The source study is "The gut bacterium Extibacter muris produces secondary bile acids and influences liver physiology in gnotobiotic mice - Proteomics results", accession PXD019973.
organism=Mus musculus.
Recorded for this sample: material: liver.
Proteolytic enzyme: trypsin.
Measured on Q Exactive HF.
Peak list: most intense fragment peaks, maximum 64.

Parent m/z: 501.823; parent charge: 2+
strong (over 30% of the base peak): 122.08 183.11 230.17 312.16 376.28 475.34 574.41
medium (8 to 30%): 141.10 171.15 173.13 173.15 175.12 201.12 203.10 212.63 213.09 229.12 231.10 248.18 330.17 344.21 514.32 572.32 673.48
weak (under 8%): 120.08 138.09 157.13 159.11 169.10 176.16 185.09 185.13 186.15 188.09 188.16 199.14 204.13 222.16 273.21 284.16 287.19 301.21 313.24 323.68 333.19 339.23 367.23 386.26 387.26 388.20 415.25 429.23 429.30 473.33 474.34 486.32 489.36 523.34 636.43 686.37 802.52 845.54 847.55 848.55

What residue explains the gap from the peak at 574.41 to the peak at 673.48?
The peaks are 99.07 apart, matching valine (V) with residue mass 99.07.

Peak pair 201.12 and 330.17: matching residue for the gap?
The interval measures 129.05 and matches glutamate (E), residue mass 129.04.

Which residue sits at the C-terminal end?
Lysine [K].

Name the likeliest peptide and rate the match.
VTEVVVK(tmt), probability 0.98

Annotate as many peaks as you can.
y1: 376.28
y2: 475.34
y3: 574.41
y4: 673.48
y5: 802.52
b2: 201.12
b3: 330.17
b4: 429.23
b2-H2O: 183.11
b3-H2O: 312.16
a2: 173.13
int(VV-CO): 171.15
int(VV): 199.14
int(TE-CO): 203.10
int(TE-H2O): 213.09
int(EV): 229.12
int(TE): 231.10
intact tag: 230.17

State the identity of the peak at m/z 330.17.
m/z: 330.17 | Ion: b3 | Description: the first 3 residues (VTE), charge 1+

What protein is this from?
Clusterin (Clu, Q06890), residues 401 to 407.

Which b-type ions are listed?
b2, b3 and b4.

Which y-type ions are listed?
y1, y2, y3, y4 and y5.